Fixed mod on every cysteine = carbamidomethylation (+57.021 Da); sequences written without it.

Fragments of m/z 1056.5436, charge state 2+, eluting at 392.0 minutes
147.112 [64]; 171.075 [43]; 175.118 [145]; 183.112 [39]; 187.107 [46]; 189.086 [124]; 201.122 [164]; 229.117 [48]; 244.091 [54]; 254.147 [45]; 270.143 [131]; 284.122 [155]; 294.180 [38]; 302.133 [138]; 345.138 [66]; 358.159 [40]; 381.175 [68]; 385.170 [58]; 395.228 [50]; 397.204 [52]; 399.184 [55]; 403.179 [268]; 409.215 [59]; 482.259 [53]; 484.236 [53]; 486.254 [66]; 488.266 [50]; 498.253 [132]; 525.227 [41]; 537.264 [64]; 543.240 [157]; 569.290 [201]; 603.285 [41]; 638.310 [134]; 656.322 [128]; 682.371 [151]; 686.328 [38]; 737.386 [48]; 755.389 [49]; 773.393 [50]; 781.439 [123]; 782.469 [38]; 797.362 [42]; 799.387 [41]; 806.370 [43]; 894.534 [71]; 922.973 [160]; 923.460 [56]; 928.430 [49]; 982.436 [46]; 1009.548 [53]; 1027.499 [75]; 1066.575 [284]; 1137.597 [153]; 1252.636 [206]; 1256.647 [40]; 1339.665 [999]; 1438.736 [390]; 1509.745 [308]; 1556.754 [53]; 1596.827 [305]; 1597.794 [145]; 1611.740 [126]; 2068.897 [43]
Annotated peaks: y(1) +K (147.112); y(2) +F (294.180); y(3) +T (395.228); y(4) +S (482.259); y(5) +S (569.290); y(6) +L (682.371); y(7) +V (781.439); y(8) +I (894.534); y(9) +D (1009.548); y(10) +G (1066.575); y(11) +A (1137.597); y(12) +D (1252.636); y(13) +S (1339.665); y(14) +V (1438.736); y(15)^2 +A (755.389); y(16) +S (1596.827); b(2) +TS (189.086); b(4) +VD (403.179); b(6) +LS (603.285); b(8) +AV (773.393); b(2)-H2O (171.075); b(3)-H2O (270.143); b(4)-H2O (385.170); b(5)-H2O (498.253); b(7)-H2O (656.322); int(LS-H2O) (183.112); int(SV) (187.107); int(LS) (201.122); int(DL) (229.117); int(DAG) (244.091); int(SVD-H2O) (284.122); int(SVD) (302.133)
Leading candidate: TSVDLSAVSDAGDIVLSSTFK (99%)
Molecular formula: C91H150N22O35
Calculated monoisotopic mass: 2111.0634 Da
Intensity explained: 66%
Backbone bonds with an ion: 18 of 20
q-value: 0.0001
Protein: Glycosyl hydrolase family 13 catalytic domain-containing protein (TRIADDRAFT_52838, B3RKN9)
Position in protein: 585-605

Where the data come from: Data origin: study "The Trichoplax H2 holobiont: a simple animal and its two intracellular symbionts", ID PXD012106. The analysed material came from Trichoplax sp. H2. The sample: material: whole animals. The peptides come from proteins digested with trypsin. The fragmentation method was HCD, and the measurements were made on Q Exactive.